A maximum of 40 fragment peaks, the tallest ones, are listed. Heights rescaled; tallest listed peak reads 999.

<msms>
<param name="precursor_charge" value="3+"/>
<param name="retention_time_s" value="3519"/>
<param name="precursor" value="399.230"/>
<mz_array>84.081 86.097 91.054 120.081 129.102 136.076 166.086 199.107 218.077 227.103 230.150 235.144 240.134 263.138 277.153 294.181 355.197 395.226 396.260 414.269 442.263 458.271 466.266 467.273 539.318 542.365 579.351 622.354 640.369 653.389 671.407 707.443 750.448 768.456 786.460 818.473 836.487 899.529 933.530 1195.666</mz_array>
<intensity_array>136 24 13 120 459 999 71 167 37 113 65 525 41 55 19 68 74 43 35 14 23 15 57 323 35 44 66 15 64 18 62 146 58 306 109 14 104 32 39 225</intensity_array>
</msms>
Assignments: 166.086 y1; 294.181 y2; 395.226 y3; 466.266 y4; 579.351 y5; 707.443 y6; 836.487 y7; 933.530 y8; 467.273 y8++; 263.138 b2; 277.153 y2-NH3; 818.473 y7-H2O; 458.271 y8-H2O++; 235.144 a2; 1195.666 prec; 199.107 int(PE-CO); 227.103 int(PE); 230.150 int(TK); 355.197 int(PEK); 414.269 int(KLAT); 442.263 int(EKLA); 539.318 int(PEKLA); 640.369 int(PEKLAT); 84.081 K-NH3 immonium; 86.097 L/I immonium; 120.081 F immonium; 136.076 Y immonium
Putative peptide: VYPEKLATKF (confidence 99%)
PTMs: none
Cleavages seen: 8 of 9
Source protein: Proteasome adapter and scaffold protein ECM29 (ECPAS, Q5VYK3)
Location: 682-691
Observed mass: 1194.668 Da

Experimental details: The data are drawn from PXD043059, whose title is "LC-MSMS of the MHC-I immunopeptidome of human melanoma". Species sampled: Homo sapiens. Sample details: extract: MHC class I immunoprecipitated peptides. The workflow contained no protease digestion step. The instrument used was orbitrap.